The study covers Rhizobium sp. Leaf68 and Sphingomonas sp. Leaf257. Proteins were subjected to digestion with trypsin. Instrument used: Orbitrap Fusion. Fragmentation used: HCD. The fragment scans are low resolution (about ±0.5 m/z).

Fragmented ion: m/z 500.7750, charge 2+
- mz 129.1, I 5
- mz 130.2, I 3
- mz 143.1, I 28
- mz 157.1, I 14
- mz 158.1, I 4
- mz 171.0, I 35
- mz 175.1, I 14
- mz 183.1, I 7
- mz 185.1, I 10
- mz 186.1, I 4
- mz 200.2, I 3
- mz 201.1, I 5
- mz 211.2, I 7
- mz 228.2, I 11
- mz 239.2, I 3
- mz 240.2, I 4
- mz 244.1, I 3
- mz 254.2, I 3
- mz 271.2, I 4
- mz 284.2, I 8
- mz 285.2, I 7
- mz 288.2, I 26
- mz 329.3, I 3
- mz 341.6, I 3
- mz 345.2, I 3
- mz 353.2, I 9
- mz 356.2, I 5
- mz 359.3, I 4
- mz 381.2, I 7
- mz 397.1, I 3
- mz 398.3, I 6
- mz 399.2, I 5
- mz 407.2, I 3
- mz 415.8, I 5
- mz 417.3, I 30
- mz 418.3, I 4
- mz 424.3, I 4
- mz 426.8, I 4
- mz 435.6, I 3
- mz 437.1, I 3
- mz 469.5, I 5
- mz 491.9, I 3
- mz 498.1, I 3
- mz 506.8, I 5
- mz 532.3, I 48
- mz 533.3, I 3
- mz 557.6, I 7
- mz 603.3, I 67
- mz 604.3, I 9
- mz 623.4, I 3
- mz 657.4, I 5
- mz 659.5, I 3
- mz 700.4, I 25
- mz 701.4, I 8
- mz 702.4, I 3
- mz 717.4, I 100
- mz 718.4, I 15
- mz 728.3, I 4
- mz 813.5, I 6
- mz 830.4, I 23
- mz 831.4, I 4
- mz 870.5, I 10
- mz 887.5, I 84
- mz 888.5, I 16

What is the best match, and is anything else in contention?
1. IGLNADELR: confident

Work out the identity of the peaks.
717.4: y6; 887.5: y8; 603.3: y5; 532.3: y4; 171.0: b2; 417.3: y3; 143.1: a2; 288.2: y2; 700.4: y6-NH3; 830.4: y7; 888.5: y8 iso1; 718.4: y6 iso1; 157.1: y1-H2O; 175.1: y1; 870.5: y8-NH3; 604.3: y5 iso1; 284.2: b3; 701.4: y6-NH3 iso1; 381.2: b4-NH3; 813.5: y7-NH3; 398.3: b4; 831.4: y7 iso1; 418.3: y3 iso1; 271.2: y2-NH3; 533.3: y4 iso1

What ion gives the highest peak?
m/z 717.4 corresponds to y6, i.e. the last 6 residues (NADELR), charge 1+.